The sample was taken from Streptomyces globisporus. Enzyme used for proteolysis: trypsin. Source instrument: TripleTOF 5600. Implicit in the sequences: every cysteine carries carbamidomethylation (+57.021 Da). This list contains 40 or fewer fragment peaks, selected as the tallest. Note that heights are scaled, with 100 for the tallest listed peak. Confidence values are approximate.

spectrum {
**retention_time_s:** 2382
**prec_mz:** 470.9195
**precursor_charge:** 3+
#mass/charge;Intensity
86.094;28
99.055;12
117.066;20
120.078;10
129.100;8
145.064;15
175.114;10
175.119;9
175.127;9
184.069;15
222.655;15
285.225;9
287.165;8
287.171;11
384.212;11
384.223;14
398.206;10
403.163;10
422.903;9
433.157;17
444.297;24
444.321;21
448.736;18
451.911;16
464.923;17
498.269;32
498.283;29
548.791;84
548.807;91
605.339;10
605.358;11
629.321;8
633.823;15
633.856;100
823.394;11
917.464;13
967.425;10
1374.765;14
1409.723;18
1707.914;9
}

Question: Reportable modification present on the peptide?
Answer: No modification to report.

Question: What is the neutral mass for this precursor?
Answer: Neutral mass = 3 × (m/z − 1.00728) = 1409.737 Da.

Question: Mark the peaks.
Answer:
175.119	y_1
444.297	y_3
222.655	y_3 2+
384.212	y_6 2+
448.736	y_7 2+
498.269	y_8 2+
548.791	y_9 2+
605.339	y_10 2+
633.856	y_11 2+
422.903	y_11 3+
451.911	y_12 3+
967.425	b_10
184.069	b_3-H2O
398.206	b_5-H2O
117.066	a_2
464.923	parent-H2O 3+
86.094	imm L/I

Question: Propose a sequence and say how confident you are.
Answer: GSGLTVEHADLRR
Est. probability: 99%